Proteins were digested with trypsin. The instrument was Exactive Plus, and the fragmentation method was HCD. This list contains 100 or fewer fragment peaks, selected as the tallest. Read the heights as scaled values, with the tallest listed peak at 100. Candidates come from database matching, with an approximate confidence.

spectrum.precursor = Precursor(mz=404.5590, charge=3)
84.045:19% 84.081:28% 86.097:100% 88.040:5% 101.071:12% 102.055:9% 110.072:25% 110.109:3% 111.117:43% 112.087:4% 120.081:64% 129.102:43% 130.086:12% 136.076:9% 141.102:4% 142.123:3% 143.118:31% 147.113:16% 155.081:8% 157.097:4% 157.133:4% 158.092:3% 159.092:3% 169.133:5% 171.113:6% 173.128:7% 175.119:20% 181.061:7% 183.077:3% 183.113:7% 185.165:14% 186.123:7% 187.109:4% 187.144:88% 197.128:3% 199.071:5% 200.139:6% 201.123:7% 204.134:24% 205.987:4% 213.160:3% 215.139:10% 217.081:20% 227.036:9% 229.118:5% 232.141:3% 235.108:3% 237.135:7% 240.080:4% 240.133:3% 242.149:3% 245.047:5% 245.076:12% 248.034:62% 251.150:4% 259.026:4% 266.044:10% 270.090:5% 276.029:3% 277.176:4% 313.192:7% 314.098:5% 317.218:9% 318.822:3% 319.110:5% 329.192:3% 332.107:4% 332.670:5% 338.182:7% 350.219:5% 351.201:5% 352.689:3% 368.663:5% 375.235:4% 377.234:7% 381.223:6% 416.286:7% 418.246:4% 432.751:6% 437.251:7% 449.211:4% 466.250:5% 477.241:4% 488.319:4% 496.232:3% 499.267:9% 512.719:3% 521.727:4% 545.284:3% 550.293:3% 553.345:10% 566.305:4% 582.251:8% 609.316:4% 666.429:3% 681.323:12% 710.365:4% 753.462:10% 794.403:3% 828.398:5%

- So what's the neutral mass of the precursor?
  By the relation M = (m/z − 1.00728) × 3, M is 1210.655 Da.

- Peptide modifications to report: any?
  No modifications to list.

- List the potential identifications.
  TLDESLHVIGK [99%]

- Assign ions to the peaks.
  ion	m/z
y1	147.11
y2	204.13
y3	317.22
y4	416.29
y5	553.35
y5++	277.18
y6	666.43
y7	753.46
y7++	377.23
y9++	499.27
b2	215.14
y1-H2O	129.10
y1-NH3	130.09
y2-H2O	186.12
y2-NH3	187.11
y8-H2O++	432.75
b2-H2O	197.13
a2	187.14
int(DES-H2O)	314.10
int(DES)	332.11
int(SLH)	338.18
int(LHV)	350.22
int(SLHV)	437.25
immonium E-H2O	84.05
immonium K-NH3	84.08
immonium L/I	86.10
immonium D	88.04
immonium E	102.06
immonium H	110.07

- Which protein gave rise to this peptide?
  Uncharacterized protein (Moth_1802, Q2RHI7), residues 199 to 209.

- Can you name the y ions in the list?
  y1, y2, y3, y4, y5, y6, y7 and y9.

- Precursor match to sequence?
  -0.5 ppm, based on a calculated m/z of 404.5592.

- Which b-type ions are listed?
  b2.